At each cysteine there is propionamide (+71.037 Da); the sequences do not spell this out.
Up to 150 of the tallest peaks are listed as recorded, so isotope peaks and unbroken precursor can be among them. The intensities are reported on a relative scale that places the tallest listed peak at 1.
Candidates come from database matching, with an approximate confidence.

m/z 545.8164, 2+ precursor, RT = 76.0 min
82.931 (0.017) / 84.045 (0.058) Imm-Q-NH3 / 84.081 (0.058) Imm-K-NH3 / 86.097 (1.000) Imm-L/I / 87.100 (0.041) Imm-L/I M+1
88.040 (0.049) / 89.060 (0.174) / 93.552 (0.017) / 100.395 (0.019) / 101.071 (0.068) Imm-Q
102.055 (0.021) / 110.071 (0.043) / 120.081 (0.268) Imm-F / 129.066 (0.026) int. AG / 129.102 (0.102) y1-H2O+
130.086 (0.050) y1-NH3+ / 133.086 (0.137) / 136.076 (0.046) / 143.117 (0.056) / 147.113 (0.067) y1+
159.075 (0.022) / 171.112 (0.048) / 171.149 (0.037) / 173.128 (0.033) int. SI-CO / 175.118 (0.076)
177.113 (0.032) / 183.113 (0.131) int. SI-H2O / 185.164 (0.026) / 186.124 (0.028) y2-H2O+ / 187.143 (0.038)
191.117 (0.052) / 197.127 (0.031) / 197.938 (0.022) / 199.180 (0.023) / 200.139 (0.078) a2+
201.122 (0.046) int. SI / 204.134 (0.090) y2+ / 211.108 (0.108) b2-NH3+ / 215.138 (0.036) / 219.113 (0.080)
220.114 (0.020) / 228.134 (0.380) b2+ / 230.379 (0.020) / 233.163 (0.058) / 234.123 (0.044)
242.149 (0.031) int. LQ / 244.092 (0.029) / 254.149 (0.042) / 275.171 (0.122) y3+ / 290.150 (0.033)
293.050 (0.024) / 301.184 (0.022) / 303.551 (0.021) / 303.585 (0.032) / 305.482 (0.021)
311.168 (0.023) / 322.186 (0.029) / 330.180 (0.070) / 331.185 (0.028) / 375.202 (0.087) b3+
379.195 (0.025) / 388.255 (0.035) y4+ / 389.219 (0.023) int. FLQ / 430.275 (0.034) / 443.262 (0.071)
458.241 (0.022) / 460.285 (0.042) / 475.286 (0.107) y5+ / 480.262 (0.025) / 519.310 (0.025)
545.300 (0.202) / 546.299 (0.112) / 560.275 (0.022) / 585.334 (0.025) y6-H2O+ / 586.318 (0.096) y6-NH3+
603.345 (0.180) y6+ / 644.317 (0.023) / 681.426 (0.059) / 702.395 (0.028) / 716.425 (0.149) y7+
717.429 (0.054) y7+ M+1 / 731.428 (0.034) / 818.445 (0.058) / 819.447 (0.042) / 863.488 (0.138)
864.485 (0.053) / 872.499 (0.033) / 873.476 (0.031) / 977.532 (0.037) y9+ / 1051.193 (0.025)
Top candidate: LNFLQSIAGK, very high
Mods: none; Molecular formula: C50H83N13O14; Error: +0.0 ppm; Backbone bonds with an ion: 9 of 9; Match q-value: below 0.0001; Stretches of unproven order: none

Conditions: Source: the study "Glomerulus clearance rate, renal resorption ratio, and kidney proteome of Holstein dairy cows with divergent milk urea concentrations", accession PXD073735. Species: Bos taurus. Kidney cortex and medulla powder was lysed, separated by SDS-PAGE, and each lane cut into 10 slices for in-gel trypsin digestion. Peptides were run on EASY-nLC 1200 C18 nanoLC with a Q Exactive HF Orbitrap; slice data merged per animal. Experimental condition: strain: German Holstein; material: kidney cortex and medulla; medium: total mixed ration, 15% crude protein. The protease used was trypsin. The peptides were measured on Q Exactive HF.